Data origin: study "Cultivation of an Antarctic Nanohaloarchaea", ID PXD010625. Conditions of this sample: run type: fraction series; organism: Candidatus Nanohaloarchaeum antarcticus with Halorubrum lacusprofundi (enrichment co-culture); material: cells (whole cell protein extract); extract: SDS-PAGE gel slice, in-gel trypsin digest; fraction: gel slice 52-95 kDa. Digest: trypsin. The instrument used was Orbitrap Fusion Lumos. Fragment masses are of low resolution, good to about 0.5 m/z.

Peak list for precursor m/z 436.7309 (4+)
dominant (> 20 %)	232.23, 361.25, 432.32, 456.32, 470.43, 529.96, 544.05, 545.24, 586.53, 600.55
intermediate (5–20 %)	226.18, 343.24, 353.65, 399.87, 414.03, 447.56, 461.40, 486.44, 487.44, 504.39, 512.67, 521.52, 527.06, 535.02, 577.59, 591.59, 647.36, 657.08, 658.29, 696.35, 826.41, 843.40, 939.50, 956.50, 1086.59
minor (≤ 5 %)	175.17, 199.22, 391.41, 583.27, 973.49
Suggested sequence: DKSKDDHLFLLAEGR
ID confidence: 99%
Alternatives: none found
Formula: C76H122N22O25; Error: -0.4 ppm; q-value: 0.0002; Observed mass: 1742.894 Da; Stretches of unproven order: D1-H7
Explained peaks: 175.17 y_1, 226.18 b_2-H2O, 232.23 y_2, 343.24 y_3-H2O, 361.25 y_3, 414.03 b_7²⁺, 432.32 y_4, 461.40 b_8-H2O²⁺, 470.43 b_8²⁺, 535.02 b_9-H2O²⁺, 544.05 b_9²⁺, 591.59 b_10-H2O²⁺, 600.55 b_10²⁺, 657.08 b_11²⁺, 826.41 b_7, 939.50 b_8, 1086.59 b_9